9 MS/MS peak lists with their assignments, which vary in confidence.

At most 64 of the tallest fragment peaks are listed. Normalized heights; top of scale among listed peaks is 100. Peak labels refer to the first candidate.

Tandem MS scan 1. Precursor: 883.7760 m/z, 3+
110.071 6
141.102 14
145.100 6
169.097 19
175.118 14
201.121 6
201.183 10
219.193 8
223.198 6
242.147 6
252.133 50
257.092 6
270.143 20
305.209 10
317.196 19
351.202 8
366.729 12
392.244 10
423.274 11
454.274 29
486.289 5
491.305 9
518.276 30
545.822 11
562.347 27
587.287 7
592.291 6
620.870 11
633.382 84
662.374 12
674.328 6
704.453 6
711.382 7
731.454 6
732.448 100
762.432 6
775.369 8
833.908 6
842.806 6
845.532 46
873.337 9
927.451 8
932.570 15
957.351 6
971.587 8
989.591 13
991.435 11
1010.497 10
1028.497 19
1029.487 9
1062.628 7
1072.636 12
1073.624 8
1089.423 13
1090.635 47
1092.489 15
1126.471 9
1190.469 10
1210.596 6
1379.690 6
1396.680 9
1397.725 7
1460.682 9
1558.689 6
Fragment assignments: y1+ +R = 175.12, y4+ +PVM[Oxidation] = 518.28, y7+ +TSS[Phospho] = 873.34, y9+ +SE = 1089.42, y10+ +T = 1190.47, y14+ = 1558.69, b1+ +[iTRAQ8plex]-S = 392.24, b2+ +V = 491.31, b3+ +A = 562.35, b4+ +A = 633.38, b5+ +V = 732.45, b6+ +I = 845.53, b7+ +S = 932.57, b8+ +G = 989.59, b9+ +T = 1090.64, y4-CH4SO+ = 454.27, y5-H3PO4+ = 587.29, y6-H3PO4+ = 674.33, y7-H3PO4+ = 775.37, y9-H3PO4+ = 991.44, y10-H3PO4+ = 1092.49, y10-CH4SO+ = 1126.47, y14-H3PO4+ = 1460.68, b8-H2O+ = 971.59, b9-H2O+ = 1072.64, a5+ = 704.45, int PA-CO = 141.10, int PA = 169.10, int IS = 201.12, int VAA = 242.15, int TPA-H2O = 252.13, int TPA = 270.14, intact tag = 305.21
Best match: [iTRAQ8plex]-SVAAVISGTPATVTSETSS[Phospho]PVM[Oxidation]R at M+1 (confidence 95%)
Mods: an iTRAQ 8-plex tag on the N-terminus, phosphorylation on S19 and oxidation on M22
Elemental formula: C101[13C]7H187N29[15N]O42PS
Explained intensity: 72%
From protein: APC/C activator protein CDH1 (A0A024QYS7)
Species: Phaeodactylum tricornutum
Residues whose order the peaks leave open: P10-V13, S15-E16, T17-S19, P20-M22

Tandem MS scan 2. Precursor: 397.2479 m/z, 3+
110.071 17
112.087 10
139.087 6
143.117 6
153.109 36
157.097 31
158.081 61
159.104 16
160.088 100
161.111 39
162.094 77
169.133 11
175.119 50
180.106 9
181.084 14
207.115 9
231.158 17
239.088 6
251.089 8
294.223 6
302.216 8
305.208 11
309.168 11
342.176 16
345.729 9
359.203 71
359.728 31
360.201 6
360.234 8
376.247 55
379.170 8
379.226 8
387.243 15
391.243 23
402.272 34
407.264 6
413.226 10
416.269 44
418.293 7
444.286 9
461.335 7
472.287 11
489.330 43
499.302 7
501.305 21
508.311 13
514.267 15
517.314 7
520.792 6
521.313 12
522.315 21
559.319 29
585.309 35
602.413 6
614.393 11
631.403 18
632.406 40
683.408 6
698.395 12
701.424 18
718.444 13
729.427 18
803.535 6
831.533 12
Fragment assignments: y1+ +R = 175.12, y3+ +HT = 413.23, y3++ = 207.12, y4+ +T = 514.27, y5+ +A = 585.31, y6+ +L = 698.40, b1+ +[iTRAQ8plex]-A = 376.25, b2+ +L = 489.33, b3+ +L = 602.41, a2+ = 461.34, immonium H = 110.07, immonium R-NH3 = 112.09, intact tag = 305.21
Best match: [iTRAQ8plex]-ALLATHTR at M+3 (confidence 85%)
Mods: an iTRAQ 8-plex tag on the N-terminus
Elemental formula: C45[13C]7H91N16[15N]O14
Explained intensity: 21%
From protein: DNA/RNA-binding domain-containing protein (PHATRDRAFT_bd1730, B7S4B3)
Species: Phaeodactylum tricornutum
Residues whose order the peaks leave open: H6-T7

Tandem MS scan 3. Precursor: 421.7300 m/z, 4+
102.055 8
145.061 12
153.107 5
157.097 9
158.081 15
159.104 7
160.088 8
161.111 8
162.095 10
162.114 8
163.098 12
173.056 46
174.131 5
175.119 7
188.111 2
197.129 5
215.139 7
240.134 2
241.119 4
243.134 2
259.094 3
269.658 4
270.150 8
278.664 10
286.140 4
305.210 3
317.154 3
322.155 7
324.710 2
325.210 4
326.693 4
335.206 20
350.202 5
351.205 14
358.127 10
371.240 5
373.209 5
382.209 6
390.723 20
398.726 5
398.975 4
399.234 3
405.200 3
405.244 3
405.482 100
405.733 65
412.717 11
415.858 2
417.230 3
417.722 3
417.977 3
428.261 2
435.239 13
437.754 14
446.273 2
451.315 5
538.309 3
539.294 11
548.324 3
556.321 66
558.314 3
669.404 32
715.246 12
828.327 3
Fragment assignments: none
Best match: no peptide assigned

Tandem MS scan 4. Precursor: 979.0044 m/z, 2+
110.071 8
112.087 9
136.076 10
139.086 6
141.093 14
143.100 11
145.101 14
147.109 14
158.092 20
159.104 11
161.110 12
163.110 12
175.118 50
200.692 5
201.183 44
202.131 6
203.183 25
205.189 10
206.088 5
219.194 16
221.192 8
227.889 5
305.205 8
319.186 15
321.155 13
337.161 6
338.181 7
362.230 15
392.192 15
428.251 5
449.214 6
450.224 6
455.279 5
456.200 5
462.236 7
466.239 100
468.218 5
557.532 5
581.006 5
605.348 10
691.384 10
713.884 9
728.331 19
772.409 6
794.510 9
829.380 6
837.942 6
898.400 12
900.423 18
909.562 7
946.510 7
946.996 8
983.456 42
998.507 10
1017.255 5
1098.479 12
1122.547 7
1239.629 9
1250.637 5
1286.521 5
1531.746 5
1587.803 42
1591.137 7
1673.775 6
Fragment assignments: y1+ +R = 175.12, y2+ +Y = 338.18, y3+ +Q = 466.24, y5+ +FD = 728.33, y6+ +T = 829.38, y7+ +A = 900.42, b1+ +[iTRAQ8plex]-G = 362.23, b3+ +K[iTRAQ8plex]D = 909.56, y1-NH3+ = 158.09, y2-NH3+ = 321.16, y3-NH3+ = 449.21, y8-CH4SO+ = 983.46, y9-CH4SO+ = 1098.48, precursor-CH4SO++ = 946.51, immonium R-NH3 = 112.09, immonium Y = 136.08
Best match: [iTRAQ8plex]-GK[iTRAQ8plex]DM[Oxidation]ATFDQYR at M+1 (confidence 99%)
Mods: an iTRAQ 8-plex tag on the N-terminus, an iTRAQ 8-plex tag on K2 and oxidation on M4
Elemental formula: C71[13C]14H134N22[15N]2O26S
Explained intensity: 41%
From protein: Protein fucoxanthin chlorophyll a/c protein (PTTT1_LOCUS43426, A0A8J9X5X0)
Species: Phaeodactylum tricornutum
Residues whose order the peaks leave open: K2-D3, F7-D8

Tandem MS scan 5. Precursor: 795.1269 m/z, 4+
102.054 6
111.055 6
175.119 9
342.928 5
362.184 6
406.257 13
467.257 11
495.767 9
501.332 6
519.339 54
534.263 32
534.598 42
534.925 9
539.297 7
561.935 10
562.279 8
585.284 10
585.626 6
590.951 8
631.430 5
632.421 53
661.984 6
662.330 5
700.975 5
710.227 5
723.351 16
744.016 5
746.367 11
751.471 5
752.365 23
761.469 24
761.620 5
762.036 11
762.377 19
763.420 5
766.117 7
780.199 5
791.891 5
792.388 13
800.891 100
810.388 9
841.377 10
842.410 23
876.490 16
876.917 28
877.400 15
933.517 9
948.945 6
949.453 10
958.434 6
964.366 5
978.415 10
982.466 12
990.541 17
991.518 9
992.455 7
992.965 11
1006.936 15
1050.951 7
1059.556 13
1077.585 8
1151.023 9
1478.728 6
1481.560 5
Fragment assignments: y1+ +R = 175.12, y6+ = 723.35, y6++ = 362.18, y7+ +S = 810.39, y9+ +TA = 982.47, y14++ = 752.37, y15++ +P = 800.89, y15+++ = 534.26, y18++ +S[Phospho]ST = 978.42, y19++ +G = 1006.94, b1+ +[iTRAQ8plex]-T = 406.26, b2+ +L = 519.34, b3+ +I = 632.42, b4+ +E = 761.47, b5+ +N[Deamidated] = 876.49, b6+ +G = 933.52, b7+ +G = 990.54, b8+ +S = 1077.59, y7-H2O+ = 792.39, y15-H2O++ = 791.89, y16-H2O++ = 842.41, b2-H2O+ = 501.33, b8-H2O+ = 1059.56, b13-H3PO4+ = 1478.73, immonium E = 102.05, y15+++ iso1 = 534.60
Best match: [iTRAQ8plex]-TLIEN[Deamidated]GGSSGS[Phospho]STPPTSHVTASPHAENR at M+1 (confidence 90%)
Mods: an iTRAQ 8-plex tag on the N-terminus, deamidation on N5 and phosphorylation on S11
Elemental formula: C121[13C]7H207N39[15N]O52P
Explained intensity: 63%
From protein: mannose-6-phosphate isomerase (PMI1, B7FTI5)
Species: Phaeodactylum tricornutum
Residues whose order the peaks leave open: S11-T13, P15-V19, T20-A21, P23-N27

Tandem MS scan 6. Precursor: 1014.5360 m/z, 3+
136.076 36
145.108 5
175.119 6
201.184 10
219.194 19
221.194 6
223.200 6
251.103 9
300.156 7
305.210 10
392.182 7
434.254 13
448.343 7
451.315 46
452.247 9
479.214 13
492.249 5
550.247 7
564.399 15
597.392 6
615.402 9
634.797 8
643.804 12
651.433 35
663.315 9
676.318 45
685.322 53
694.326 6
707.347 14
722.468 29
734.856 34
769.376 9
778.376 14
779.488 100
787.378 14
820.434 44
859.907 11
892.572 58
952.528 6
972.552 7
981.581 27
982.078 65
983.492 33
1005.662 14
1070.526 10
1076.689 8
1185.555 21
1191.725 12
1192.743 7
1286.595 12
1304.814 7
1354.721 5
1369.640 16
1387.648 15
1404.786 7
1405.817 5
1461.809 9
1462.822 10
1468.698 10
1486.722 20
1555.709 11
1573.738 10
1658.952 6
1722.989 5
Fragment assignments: y1+ +K[iTRAQ8plex] = 451.32, y2+ +I = 564.40, y3+ +S = 651.43, y4+ +A = 722.47, y5+ +G = 779.49, y6+ +L = 892.57, y7+ +I = 1005.66, y8+ +A = 1076.69, y9+ +D = 1191.73, y10+ +L = 1304.81, b1+ +[iTRAQ8plex]-E = 434.25, b4+ +GSE = 707.35, b5+ +I = 820.43, b6+ +Y = 983.49, b7+ +S = 1070.53, b8+ +D = 1185.56, b9+ +T = 1286.60, b10+ +T = 1387.65, b11+ +V = 1486.72, b12+ +S = 1573.74, b10-H2O+ = 1369.64, b11-H2O+ = 1468.70, int YS = 251.10, int LDA = 300.16, int YLD = 392.18, int IYSD = 479.21, immonium Y = 136.08, intact tag = 305.21
Best match: [iTRAQ8plex]-EGSEIYSDTTVSYLDAILGASIK[iTRAQ8plex] at M+1 (confidence 99%)
Mods: an iTRAQ 8-plex tag on the N-terminus and an iTRAQ 8-plex tag on K23
Elemental formula: C121[13C]14H218N30[15N]2O46
Explained intensity: 56%
From protein: Molecular chaperone DnaJ (PTTT1_LOCUS7424, A0A8J9S3G5)
Species: Phaeodactylum tricornutum
Residues whose order the peaks leave open: G2-E4

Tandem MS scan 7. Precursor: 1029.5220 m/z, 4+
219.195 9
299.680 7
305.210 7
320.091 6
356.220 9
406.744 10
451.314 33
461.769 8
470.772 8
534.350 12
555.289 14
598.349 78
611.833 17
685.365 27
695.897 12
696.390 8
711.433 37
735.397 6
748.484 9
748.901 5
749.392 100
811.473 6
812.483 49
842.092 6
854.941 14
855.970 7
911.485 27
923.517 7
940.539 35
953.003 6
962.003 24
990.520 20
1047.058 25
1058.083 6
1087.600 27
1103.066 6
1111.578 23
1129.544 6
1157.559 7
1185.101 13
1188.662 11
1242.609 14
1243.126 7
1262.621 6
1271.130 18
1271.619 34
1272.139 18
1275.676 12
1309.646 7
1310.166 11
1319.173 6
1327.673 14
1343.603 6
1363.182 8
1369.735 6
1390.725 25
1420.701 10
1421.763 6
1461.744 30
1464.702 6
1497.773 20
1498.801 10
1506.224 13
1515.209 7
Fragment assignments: y1+ +K[iTRAQ8plex] = 451.31, y2+ +M[Oxidation] = 598.35, y2++ = 299.68, y3+ +I = 711.43, y3++ = 356.22, y4+ +T = 812.48, y4++ = 406.74, y5+ +Q = 940.54, y5++ = 470.77, y6+ +F = 1087.60, y7+ +T = 1188.66, y8+ +S = 1275.68, y9+ +D = 1390.73, y10+ +A = 1461.74, b17++ = 1185.10, b18++ +D = 1242.61, b19++ +G = 1271.13, b20++ +I = 1327.67, b21++ +A = 1363.18, b22++ +D = 1420.70, y2-CH4SO+ = 534.35, y4-CH4SO+ = 748.48, y5-NH3+ = 923.52, y5-H2O++ = 461.77, b19-NH3++ = 1262.62, b20-NH3++ = 1319.17, b24-NH3++ = 1506.22, intact tag = 305.21
Best match: [iTRAQ8plex]-FRC[Carbamidomethyl]PEVLFQPNLTGLEM[Dioxidation]DGIADSTFQTIM[Oxidation]K[iTRAQ8plex] (confidence 30%)

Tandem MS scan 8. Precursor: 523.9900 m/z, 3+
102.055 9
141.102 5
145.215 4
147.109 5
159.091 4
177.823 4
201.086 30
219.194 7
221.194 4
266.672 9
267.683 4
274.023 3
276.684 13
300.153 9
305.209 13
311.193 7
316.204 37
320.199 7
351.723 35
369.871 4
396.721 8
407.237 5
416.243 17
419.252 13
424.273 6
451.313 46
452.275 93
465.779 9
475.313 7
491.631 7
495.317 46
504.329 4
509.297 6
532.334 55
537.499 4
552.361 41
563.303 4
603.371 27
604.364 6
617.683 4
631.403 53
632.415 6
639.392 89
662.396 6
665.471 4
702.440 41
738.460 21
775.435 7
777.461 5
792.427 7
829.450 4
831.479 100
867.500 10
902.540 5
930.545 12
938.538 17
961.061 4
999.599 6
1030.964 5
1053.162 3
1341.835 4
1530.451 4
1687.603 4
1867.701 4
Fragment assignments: y1+ +K[iTRAQ8plex] = 451.31, y2+ +T = 552.36, y2++ = 276.68, y3+ +S = 639.39, y3++ = 320.20, y4+ +V = 738.46, y5+ +E = 867.50, y6+ +A = 938.54, b1+ +[iTRAQ8plex]-N = 419.25, b2+ +L = 532.33, b3+ +V = 631.40, b4+ +A = 702.44, b5+ +E = 831.48, b6+ +V = 930.55, y3-H2O++ = 311.19, int AE = 201.09, int VAE = 300.15, immonium E = 102.06, intact tag = 305.21
Best match: [iTRAQ8plex]-NLVAEVSTK[iTRAQ8plex] at M+1 (confidence 99%)
Mods: an iTRAQ 8-plex tag on the N-terminus and an iTRAQ 8-plex tag on K9
Elemental formula: C55[13C]14H121N17[15N]2O21
Explained intensity: 56%
From protein: Carbamoyl-phosphate synthase (glutamine-hydrolyzing) (PTTT1_LOCUS19455, A0A8J9TBH4)
Species: Phaeodactylum tricornutum
Residues whose order the peaks leave open: none

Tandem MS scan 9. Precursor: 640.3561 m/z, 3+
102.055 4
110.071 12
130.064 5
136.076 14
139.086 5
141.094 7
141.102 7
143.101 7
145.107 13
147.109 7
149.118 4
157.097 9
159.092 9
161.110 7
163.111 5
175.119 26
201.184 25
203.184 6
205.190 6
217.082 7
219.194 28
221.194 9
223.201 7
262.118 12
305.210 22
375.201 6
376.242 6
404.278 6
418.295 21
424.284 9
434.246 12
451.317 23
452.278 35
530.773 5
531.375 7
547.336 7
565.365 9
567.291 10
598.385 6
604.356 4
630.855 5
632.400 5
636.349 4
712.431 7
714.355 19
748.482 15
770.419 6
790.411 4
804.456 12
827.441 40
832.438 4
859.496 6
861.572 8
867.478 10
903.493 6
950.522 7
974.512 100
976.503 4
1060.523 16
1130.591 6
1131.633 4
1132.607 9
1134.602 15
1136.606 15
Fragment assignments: y1+ +K[iTRAQ8plex] = 451.32, y2+ +F = 598.39, y5+ +PGD = 867.48, y5++ = 434.25, b1+ +[iTRAQ8plex]-I = 418.30, b2+ +Q[Deamidated] = 547.34, b4+ +WA = 804.46, y6-H2O+ = 950.52, immonium W = 159.09, intact tag = 305.21
Best match: [iTRAQ8plex]-IQ[Deamidated]WAFTPGDFK[iTRAQ8plex] (confidence 70%)

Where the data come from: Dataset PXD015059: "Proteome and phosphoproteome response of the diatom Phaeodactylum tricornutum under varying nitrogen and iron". Organism(s): Phaeodactylum tricornutum. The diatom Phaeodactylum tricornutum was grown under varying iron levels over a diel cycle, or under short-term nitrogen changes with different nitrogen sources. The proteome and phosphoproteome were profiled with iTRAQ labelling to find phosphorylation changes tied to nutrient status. Trypsin digestion, iTRAQ 8-plex labelling, fractionation, IMAC phosphopeptide enrichment for phospho runs, LC-MS/MS on LTQ Orbitrap Velos or Velos Pro. Digestion: trypsin. The instrument was LTQ Orbitrap Velos.